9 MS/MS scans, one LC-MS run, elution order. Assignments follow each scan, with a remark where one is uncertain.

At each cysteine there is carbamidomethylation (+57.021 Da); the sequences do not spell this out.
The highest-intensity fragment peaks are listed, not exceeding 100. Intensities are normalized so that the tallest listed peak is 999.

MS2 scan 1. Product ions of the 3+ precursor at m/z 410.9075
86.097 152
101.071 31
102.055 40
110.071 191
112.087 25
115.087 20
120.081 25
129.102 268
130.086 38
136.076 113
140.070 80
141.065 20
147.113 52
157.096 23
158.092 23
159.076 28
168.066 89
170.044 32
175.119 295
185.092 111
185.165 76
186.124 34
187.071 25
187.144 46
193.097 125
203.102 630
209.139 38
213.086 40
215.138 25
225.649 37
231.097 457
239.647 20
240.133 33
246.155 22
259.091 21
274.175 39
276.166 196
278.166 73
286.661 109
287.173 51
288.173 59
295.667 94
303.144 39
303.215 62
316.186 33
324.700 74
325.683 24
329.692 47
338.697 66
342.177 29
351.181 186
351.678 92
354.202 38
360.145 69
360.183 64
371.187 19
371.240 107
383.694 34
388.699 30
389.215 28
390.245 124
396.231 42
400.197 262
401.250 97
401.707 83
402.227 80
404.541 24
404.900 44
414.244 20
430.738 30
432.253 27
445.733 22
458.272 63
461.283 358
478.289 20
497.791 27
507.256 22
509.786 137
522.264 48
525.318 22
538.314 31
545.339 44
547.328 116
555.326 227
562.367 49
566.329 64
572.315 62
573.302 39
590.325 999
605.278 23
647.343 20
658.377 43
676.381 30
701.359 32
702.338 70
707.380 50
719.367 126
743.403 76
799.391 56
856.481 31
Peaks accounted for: {"175.119": "y1", "555.326": "y5", "110.071": "imm H", "547.328": "y10^2", "371.240": "y3", "278.166": "y5^2", "338.697": "b6^2", "458.272": "y4", "288.173": "b5^2", "329.692": "b6-H2O^2", "404.900": "precursor-H2O^3", "658.377": "b6-H2O", "209.139": "a2", "186.124": "y3^2", "430.738": "b8^2", "676.381": "b6", "497.791": "y9^2", "112.087": "imm R-NH3", "158.092": "y1-NH3", "239.647": "b4^2", "478.289": "b4"}
Candidates:
#1 HVR[+14.0157]APTPSPVR (confidence 85%)

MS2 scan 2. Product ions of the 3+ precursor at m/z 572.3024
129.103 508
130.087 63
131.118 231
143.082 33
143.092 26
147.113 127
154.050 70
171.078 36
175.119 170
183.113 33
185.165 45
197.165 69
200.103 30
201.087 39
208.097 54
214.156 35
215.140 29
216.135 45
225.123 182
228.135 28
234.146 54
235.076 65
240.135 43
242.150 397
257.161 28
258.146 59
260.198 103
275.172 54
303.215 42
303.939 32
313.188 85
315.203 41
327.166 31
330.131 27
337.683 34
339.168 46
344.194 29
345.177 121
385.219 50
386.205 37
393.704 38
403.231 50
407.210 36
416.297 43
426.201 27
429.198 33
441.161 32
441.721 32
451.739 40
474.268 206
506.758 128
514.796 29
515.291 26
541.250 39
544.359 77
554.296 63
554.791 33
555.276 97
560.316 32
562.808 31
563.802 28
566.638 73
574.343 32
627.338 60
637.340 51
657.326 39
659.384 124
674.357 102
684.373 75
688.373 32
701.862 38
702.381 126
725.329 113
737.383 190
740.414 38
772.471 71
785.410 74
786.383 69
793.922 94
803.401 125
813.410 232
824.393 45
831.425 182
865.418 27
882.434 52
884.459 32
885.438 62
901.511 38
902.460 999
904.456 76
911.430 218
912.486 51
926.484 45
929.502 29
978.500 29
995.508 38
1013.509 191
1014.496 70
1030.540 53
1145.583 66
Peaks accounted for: {"902.460": "b8", "813.410": "y6", "175.119": "y1", "803.401": "b7", "659.384": "y5-NH3", "674.357": "b6", "785.410": "b7-H2O", "566.638": "precursor-NH3^3", "786.383": "b7-NH3", "885.438": "b8-NH3", "912.486": "y7", "416.297": "y3", "451.739": "b8^2", "657.326": "b6-NH3", "407.210": "y6^2", "337.683": "b6^2", "884.459": "b8-H2O", "344.194": "b3"}
Candidates:
#1 IMVSRSEVDM[+15.9949]LKIR + a sodium ion in place of a proton (+21.982 Da) (site open) (confidence 25%)

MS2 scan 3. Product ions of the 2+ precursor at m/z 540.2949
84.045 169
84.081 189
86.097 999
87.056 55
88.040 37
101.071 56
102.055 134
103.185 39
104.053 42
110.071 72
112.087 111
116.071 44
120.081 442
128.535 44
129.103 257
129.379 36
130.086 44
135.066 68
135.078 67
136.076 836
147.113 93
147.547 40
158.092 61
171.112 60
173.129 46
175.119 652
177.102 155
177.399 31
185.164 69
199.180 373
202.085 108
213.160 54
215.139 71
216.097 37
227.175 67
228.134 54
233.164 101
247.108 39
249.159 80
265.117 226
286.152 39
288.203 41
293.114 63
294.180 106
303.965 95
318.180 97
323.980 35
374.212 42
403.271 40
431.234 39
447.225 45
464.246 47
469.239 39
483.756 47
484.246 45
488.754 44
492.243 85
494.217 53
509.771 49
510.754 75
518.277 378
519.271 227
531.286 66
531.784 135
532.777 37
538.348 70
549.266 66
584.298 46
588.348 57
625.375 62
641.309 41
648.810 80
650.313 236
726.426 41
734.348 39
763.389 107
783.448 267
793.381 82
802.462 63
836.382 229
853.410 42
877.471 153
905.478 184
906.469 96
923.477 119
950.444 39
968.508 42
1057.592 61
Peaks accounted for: {"86.097": "imm L/I", "175.119": "y1", "199.180": "a2", "836.382": "y7-NH3", "905.478": "b8", "84.045": "imm Q-NH3", "877.471": "a8", "531.784": "precursor-NH3^2", "112.087": "imm R-NH3", "492.243": "b4", "227.175": "b2", "531.286": "precursor-H2O^2", "158.092": "y1-NH3", "588.348": "y5", "101.071": "imm Q", "87.056": "imm N", "464.246": "a4", "483.756": "y8^2", "853.410": "y7", "374.212": "y3", "286.152": "y2-NH3"}
Candidates:
#1 LINELTAQR with a sodium ion in place of a proton (+21.982 Da) (unlocalised) (confidence 90%)

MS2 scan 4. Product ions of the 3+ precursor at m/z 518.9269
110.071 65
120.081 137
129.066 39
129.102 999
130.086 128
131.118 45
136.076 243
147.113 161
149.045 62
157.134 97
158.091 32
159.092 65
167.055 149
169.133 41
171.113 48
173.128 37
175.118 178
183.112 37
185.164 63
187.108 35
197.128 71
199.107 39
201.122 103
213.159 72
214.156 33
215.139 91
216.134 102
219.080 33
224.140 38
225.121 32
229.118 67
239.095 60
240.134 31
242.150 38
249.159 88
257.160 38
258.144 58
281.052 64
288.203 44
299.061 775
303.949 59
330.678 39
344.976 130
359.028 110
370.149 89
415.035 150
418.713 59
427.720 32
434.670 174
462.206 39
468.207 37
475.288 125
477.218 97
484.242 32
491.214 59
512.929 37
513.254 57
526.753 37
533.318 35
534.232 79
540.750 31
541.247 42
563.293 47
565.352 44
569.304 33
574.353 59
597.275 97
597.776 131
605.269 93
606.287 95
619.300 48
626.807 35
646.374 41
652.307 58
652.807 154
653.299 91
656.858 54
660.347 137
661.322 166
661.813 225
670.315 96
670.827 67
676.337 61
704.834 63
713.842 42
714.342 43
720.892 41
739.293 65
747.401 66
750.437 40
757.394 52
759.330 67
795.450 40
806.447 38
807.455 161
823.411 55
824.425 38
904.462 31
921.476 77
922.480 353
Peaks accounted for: {"129.102": "y1-H2O", "661.813": "y11-NH3^2", "434.670": "b7^2", "661.322": "y11-H2O^2", "147.113": "y1", "597.776": "y10-NH3^2", "130.086": "y1-NH3", "475.288": "y4", "216.134": "b2", "670.315": "y11^2", "606.287": "y10^2", "370.149": "b6^2", "739.293": "b6", "704.834": "b12^2", "491.214": "b8^2", "574.353": "y5", "258.144": "y2-NH3", "513.254": "precursor-NH3^3", "541.247": "y9-NH3^2", "199.107": "b2-NH3", "257.160": "y2-H2O", "512.929": "precursor-H2O^3", "540.750": "b9^2"}
Candidates:
#1 SKQLEDELVSLQK, carrying a calcium ion in place of two protons (+37.947 Da) at an undetermined site (confidence 90%)

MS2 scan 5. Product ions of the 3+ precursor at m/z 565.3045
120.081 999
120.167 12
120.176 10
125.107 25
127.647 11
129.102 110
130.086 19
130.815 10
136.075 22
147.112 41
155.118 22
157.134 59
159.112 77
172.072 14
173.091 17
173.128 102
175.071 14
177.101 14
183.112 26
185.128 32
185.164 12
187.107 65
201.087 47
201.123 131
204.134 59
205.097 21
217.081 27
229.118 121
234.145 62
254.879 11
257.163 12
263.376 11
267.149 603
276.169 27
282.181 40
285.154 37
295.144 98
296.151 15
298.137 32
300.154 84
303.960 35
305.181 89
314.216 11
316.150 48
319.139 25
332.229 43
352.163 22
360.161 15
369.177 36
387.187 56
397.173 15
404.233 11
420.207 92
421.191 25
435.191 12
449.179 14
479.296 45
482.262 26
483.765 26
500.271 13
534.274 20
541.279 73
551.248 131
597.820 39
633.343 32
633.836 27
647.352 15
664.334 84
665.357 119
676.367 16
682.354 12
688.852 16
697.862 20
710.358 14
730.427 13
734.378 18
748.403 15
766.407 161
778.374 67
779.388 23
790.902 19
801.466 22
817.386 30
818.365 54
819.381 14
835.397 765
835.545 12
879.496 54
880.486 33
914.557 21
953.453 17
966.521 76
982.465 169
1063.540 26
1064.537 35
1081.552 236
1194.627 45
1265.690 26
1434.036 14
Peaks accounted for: {"120.081": "imm F", "1081.552": "y10", "766.407": "y7", "201.123": "b2", "229.118": "internal-VE", "665.357": "y6", "129.102": "y1-H2O", "173.128": "a2", "300.154": "internal-VEA", "966.521": "y9", "541.279": "y10^2", "187.107": "y2-NH3", "204.134": "y2", "157.134": "internal-AL-CO", "387.187": "internal-SVEA", "879.496": "y8", "316.150": "internal-SVE", "201.087": "internal-EA", "479.296": "y4", "1194.627": "y11", "332.229": "y3", "147.112": "y1", "282.181": "b3-H2O", "597.820": "y11^2", "1064.537": "y10-NH3", "633.343": "y12^2", "185.128": "internal-AL", "298.137": "internal-SVE-H2O", "276.169": "internal-FK", "482.262": "b5-H2O", "1063.540": "y10-H2O", "483.765": "y9^2", "183.112": "b2-H2O", "697.862": "y13^2", "790.902": "y15^2", "130.086": "y1-NH3", "173.091": "internal-EA-CO", "688.852": "y13-H2O^2", "647.352": "y6-H2O", "748.403": "y7-H2O", "500.271": "b5", "314.216": "y3-H2O"}
Candidates:
#1 LSVEALN[+0.9840]SLTGEFKGK (confidence 99%)

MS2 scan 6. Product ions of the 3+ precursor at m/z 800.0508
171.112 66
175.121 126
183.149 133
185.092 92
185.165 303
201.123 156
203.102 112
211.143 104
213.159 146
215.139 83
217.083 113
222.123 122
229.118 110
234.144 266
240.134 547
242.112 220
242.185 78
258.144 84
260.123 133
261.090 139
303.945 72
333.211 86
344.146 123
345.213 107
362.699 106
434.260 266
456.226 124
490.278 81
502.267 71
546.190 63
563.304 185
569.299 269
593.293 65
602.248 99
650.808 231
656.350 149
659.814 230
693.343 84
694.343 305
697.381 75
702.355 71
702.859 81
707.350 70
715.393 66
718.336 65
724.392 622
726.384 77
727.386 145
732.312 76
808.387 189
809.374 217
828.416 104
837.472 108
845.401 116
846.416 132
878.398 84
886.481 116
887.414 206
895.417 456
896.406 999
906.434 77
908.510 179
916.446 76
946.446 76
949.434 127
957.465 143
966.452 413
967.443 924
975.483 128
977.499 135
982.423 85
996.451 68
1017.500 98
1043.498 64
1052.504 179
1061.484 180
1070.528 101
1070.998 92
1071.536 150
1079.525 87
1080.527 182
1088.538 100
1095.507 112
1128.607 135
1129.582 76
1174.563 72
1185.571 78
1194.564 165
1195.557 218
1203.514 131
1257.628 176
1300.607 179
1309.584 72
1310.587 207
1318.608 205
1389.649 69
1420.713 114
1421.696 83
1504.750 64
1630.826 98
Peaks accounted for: {"896.406": "y8", "967.443": "y9", "240.134": "b2-H2O", "694.343": "y6", "569.299": "b5-H2O", "234.144": "y2", "434.260": "y4", "650.808": "b11-H2O^2", "659.814": "b11^2", "1195.557": "y11", "809.374": "y7", "1310.587": "y12", "1318.608": "b11", "563.304": "y5", "1080.527": "y10", "1300.607": "b11-H2O", "201.123": "internal-TV", "1071.536": "b9-NH3", "957.465": "b8-H2O", "261.090": "internal-ME", "975.483": "b8", "949.434": "y9-H2O", "344.146": "internal-IDD", "217.083": "internal-SE", "229.118": "internal-ID", "828.416": "b7-H2O", "1070.998": "y19^2", "333.211": "y3", "878.398": "y8-H2O", "258.144": "b2", "242.185": "internal-LK", "1185.571": "b10-H2O", "906.434": "y16^2", "697.381": "b6-H2O", "502.267": "internal-ELKM", "707.350": "b12-H2O^2", "715.393": "b6", "593.293": "b10-H2O^2"}
Candidates:
#1 EKSELKMEIDDLASN[+0.9840]METVSK (confidence 95%)

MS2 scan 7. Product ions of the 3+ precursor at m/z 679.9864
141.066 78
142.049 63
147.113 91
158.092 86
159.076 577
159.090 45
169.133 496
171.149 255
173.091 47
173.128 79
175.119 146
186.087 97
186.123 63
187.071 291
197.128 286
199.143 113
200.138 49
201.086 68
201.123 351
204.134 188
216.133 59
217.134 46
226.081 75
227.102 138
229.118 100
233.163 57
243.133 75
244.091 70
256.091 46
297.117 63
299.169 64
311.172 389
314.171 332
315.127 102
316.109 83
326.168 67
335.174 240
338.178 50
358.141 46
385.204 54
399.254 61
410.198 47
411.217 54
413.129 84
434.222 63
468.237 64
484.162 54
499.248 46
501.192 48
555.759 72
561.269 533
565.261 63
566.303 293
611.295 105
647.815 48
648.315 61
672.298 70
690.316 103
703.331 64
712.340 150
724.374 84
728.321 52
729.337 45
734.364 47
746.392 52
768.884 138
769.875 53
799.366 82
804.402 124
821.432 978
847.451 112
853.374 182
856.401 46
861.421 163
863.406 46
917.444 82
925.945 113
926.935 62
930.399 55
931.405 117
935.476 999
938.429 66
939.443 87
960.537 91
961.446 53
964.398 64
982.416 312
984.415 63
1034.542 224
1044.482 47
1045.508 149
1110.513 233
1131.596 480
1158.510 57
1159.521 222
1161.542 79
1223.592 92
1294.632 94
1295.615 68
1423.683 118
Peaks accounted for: none
Candidates: unidentified

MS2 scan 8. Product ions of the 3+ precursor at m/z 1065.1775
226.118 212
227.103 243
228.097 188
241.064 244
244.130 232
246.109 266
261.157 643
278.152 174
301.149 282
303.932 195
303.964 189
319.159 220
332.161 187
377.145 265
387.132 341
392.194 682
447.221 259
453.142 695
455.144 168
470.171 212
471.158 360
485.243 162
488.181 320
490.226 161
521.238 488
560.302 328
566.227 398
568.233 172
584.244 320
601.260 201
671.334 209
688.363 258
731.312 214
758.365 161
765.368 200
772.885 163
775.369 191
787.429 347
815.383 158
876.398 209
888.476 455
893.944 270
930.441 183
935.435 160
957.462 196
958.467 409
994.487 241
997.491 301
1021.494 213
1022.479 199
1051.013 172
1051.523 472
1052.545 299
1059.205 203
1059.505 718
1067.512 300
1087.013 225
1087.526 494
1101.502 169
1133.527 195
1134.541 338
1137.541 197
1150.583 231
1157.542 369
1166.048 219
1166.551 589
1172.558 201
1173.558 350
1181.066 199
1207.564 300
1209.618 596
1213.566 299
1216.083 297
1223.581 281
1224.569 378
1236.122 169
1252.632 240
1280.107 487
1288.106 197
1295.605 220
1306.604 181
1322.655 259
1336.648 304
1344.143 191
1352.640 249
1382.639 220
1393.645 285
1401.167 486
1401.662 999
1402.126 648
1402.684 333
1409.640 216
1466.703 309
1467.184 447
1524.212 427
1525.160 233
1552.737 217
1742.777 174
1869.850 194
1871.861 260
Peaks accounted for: {"1401.662": "b26^2+i", "1059.505": "b9", "392.194": "y3", "261.157": "y2", "521.238": "y4", "1280.107": "b24^2", "1401.167": "b26^2", "1051.523": "b19^2+i", "958.467": "b16^2", "1173.558": "b10+i", "1466.703": "b27^2", "1336.648": "b25^2", "997.491": "y27^3", "1067.512": "y20^2", "1207.564": "b23-NH3^2", "1216.083": "b23^2", "893.944": "b15^2", "244.130": "y2-NH3", "1021.494": "y9", "1172.558": "b10", "1022.479": "b18^2", "930.441": "b8", "1051.013": "b19^2", "772.885": "b13^2"}
Candidates:
#1 SDLSRELEEISERLEEAGGATSAQIEMNK isolated at M+1 (confidence 55%)

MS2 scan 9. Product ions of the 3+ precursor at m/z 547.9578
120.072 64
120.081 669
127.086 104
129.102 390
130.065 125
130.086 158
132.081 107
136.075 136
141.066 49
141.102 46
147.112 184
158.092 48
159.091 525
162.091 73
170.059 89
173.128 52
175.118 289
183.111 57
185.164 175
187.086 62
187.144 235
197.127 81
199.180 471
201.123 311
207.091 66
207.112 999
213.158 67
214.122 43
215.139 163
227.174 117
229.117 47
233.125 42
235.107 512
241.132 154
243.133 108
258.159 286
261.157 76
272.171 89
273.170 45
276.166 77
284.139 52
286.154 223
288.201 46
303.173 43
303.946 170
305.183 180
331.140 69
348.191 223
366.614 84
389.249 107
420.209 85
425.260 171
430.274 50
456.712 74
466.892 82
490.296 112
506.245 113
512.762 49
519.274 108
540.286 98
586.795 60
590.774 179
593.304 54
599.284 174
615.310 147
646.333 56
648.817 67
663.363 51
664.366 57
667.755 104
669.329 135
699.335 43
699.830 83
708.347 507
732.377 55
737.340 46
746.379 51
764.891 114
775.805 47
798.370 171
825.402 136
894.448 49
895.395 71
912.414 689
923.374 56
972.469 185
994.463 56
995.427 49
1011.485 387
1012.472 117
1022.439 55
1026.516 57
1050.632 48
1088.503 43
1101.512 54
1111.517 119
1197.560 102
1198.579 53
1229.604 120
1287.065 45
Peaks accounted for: none
Candidates: unassigned

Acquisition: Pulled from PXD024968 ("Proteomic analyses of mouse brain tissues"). Taxon: Mus musculus. Tissue proteins run briefly into an SDS-PAGE gel, single band excised, trypsin digested; label-free shotgun LC-MS/MS on a Q Exactive HF; Mascot search against mouse SwissProt. Protease used: trypsin. Precursors were fragmented using HCD; instrument: Q Exactive HF.